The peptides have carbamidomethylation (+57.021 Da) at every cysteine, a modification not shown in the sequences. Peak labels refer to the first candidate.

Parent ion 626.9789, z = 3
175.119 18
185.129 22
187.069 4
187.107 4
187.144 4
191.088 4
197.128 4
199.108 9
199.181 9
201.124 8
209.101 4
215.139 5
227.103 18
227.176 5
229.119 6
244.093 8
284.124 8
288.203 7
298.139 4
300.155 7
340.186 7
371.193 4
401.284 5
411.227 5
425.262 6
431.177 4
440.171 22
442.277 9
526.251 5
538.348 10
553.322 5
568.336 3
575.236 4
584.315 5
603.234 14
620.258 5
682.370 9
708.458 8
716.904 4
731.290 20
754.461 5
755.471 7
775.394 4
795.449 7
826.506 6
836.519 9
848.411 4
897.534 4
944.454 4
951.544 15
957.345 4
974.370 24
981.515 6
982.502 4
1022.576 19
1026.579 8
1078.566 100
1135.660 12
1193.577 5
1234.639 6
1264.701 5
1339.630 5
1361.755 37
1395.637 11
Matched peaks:
175.119: y1 +R
288.203: y2 +L
425.262: y3 +H
553.322: y4 +Q
682.370: y5 +E
795.449: y6 +L
981.515: y8 +GE
1078.566: y9 +P
185.129: b2 +AL
371.193: b4 +AD
284.124: internal PGE
300.155: internal LAD
431.177: internal DLDS
526.251: internal PGELE
Top candidate: ALADLDSDPGELEQHLR
Reliability: 0.99
Other possibilities: -
Modified residues: none | Formula: C79H127N23O30 | Error: +1.6 ppm | Explained intensity: 34% | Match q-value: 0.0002 | Organism: Streptomyces rimosus | Measured neutral mass: 1877.915 Da

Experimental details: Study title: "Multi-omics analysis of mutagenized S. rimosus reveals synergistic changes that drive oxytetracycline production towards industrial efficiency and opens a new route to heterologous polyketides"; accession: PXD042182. Derived from Streptomyces rimosus subsp. rimosus. Sample conditions: material: cells. Digested with trypsin. The spectra were recorded on Q Exactive HF. The peak lists were processed by MaxQuant, which moves fragments of known charge to their 1+ m/z.